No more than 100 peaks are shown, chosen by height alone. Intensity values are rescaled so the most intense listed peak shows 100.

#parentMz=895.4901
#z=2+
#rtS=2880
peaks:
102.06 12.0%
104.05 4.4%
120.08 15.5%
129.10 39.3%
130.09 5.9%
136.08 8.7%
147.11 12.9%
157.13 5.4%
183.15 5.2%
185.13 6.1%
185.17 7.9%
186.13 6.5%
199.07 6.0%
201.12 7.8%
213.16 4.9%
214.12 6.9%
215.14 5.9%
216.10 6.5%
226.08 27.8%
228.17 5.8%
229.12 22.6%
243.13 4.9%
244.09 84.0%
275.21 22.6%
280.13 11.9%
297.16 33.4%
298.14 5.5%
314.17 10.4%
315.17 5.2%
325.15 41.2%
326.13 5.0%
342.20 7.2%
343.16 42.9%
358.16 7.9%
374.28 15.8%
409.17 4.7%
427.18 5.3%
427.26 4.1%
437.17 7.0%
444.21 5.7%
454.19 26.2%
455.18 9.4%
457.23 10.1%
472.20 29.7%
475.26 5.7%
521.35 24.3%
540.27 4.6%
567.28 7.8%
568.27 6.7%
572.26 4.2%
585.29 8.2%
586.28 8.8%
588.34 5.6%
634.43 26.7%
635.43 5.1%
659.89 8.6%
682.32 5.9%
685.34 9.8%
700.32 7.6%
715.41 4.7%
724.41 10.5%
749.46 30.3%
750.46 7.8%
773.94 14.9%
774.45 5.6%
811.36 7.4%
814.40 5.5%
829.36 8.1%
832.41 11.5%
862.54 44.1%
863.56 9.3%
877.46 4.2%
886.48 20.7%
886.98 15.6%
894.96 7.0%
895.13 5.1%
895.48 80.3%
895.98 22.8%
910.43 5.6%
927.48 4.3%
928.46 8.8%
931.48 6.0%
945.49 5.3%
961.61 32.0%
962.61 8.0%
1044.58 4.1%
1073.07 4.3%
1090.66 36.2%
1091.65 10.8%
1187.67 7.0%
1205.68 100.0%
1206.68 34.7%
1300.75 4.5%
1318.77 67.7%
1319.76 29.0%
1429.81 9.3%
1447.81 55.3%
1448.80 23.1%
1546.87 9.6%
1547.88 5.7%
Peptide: ENVELDEVIDLFVKK
Conf.: very high, 99%
Chemical formula: C81H132N18O27
Monoisotopic mass: 1788.9509 Da
Share of listed intensity explained: 76%
Backbone bonds with an ion: 13 of 14
Protein match: CBS domain (MMP1252, Q6LXU5)
Residues: 97-111
Neutral mass: 1788.966 Da
Residues the ladder does not order: E1-N2
Explained peaks:
ion	m/z
a1	102.06
Imm-F	120.08
y1-H2O	129.10
y1-NH3	130.09
y1	147.11
internal VI-CO	185.17
internal NV-CO	186.13
internal VE-CO	201.12
internal VI	213.16
internal NV	214.12
internal EL-CO	215.14
a2	216.10
b2-H2O	226.08
internal VK	228.17
internal VE	229.12
internal EL	243.13
b2	244.09
y2	275.21
a3	315.17
b3-H2O	325.15
b3-NH3	326.13
internal VEL	342.20
b3	343.16
internal ELD	358.16
y3	374.28
a4	444.21
b4-H2O	454.19
b4-NH3	455.18
internal VELD	457.23
b4	472.20
internal DLFV	475.26
y4	521.35
b5-H2O	567.28
b5-NH3	568.27
b5	585.29
y5	634.43
y5 13C	635.43
y11^2+	659.89
b6	700.32
y12^2+	724.41
y6	749.46
y6 13C	750.46
y13^2+	773.94
b7-H2O	811.36
b7	829.36
y7	862.54
precursor-H2O^2+	886.48
precursor-H2O^2+ 13C	886.98
y8	961.61
y9	1090.66
y10-H2O	1187.67
y10	1205.68
y10 13C	1206.68
y11-H2O	1300.75
y11	1318.77
y11 13C	1319.76
y12-H2O	1429.81
y12	1447.81
y12 13C	1448.80
y13	1546.87
y13 13C	1547.88

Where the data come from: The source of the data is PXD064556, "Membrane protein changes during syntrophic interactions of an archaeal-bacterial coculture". Species listed for the study: Nitratidesulfovibrio vulgaris str. Hildenborough and Methanococcus maripaludis S2. Conditions of this sample: treatment: monoculture; material: whole cells; medium: CCMA medium, anaerobic, 37 °C; time: stationary phase. The proteins were cleaved with trypsin. Which instrument and fragmentation? Orbitrap Exploris 480 and HCD.